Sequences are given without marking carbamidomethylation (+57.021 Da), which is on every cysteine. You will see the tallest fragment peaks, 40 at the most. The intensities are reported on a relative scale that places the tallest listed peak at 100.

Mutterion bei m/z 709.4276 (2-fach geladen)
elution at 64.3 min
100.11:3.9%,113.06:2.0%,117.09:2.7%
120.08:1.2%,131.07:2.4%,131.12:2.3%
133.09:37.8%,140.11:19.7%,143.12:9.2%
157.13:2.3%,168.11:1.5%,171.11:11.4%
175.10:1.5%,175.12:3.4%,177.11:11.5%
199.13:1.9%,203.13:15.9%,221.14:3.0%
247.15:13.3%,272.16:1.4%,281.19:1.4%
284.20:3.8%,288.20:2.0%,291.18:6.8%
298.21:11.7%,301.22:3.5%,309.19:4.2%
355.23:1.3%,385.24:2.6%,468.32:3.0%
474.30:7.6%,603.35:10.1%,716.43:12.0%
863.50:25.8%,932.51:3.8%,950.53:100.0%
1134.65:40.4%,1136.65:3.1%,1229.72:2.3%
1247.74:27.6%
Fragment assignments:
120.08,imm(F)
143.12,a2
171.11,b2
175.12,y1
272.16,int(K(+56.03)S)
284.20,b3
288.20,y2
298.21,int(LK(+56.03))
385.24,int(LK(+56.03)S)
468.32,b4
474.30,y4
603.35,y5
716.43,y6
863.50,y7
932.51,y8-H2O
950.53,y8
1134.65,y9
1229.72,y10-H2O
1247.74,y10
Likeliest peptide: AVLK(+56.03)SFLESVIR (good, 90%)
PTMs: propionylation on K4
Calculated monoisotopic mass: 1416.8341 Da
Intensity explained: 66%
Backbone bonds with an ion: 9 of 11
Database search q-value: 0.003
From protein: Histone H4 (HHF1, P02309)
Protein positions: 57-68
Organism: Saccharomyces cerevisiae
Measured neutral mass: 1416.841 Da

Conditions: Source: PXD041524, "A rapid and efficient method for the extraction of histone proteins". Sampled organism(s): Saccharomyces cerevisiae. The sample was digested using trypsin. The measurements were made on Q Exactive HF.